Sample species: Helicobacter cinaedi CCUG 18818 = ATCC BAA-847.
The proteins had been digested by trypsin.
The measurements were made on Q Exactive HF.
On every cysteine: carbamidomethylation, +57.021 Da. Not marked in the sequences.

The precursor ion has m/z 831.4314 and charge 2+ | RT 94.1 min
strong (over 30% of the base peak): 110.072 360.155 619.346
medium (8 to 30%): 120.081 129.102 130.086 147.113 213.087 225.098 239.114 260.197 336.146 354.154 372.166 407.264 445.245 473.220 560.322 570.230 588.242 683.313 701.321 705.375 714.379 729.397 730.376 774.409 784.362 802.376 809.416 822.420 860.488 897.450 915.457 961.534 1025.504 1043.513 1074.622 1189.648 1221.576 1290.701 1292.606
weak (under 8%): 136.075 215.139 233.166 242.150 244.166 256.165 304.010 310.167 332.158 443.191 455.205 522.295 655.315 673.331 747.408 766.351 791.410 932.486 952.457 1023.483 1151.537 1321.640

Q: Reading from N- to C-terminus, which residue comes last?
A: Lysine (K).

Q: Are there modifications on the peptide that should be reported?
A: Modifications to report: none.

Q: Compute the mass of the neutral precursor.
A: Neutral mass: 1660.848 Da; formula: (m/z − 1.00728) × 2.

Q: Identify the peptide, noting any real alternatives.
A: FSHTDLTLQPDFIK
How sure: very high
Alternative assignments: none found

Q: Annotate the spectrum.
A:
m/z 110.072: immonium H
m/z 120.081: immonium F
m/z 129.102: y1-H2O
m/z 130.086: y1-NH3
m/z 147.113: y1
m/z 213.087: internal PD
m/z 215.139: internal LT
m/z 225.098: internal SH
m/z 239.114: internal HT
m/z 242.150: internal LQ
m/z 260.197: y2
m/z 354.154: b3-H2O
m/z 360.155: internal PDF
m/z 372.166: b3
m/z 407.264: y3
m/z 455.205: b4-H2O
m/z 473.220: b4
m/z 522.295: y4
m/z 570.230: b5-H2O
m/z 588.242: b5
m/z 619.346: y5
m/z 673.331: a6
m/z 683.313: b6-H2O
m/z 701.321: b6
m/z 705.375: y12-H2O^2+
m/z 714.379: y12^2+
m/z 729.397: y6-H2O
m/z 730.376: y6-NH3
m/z 747.408: y6
m/z 784.362: b7-H2O
m/z 802.376: b7
m/z 822.420: precursor-H2O^2+
m/z 860.488: y7
m/z 897.450: b8-H2O
m/z 915.457: b8
m/z 961.534: y8
m/z 1025.504: b9-H2O
m/z 1043.513: b9
m/z 1074.622: y9
m/z 1189.648: y10
m/z 1290.701: y11

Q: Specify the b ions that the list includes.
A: b3, b4, b5, b6, b7, b8 and b9.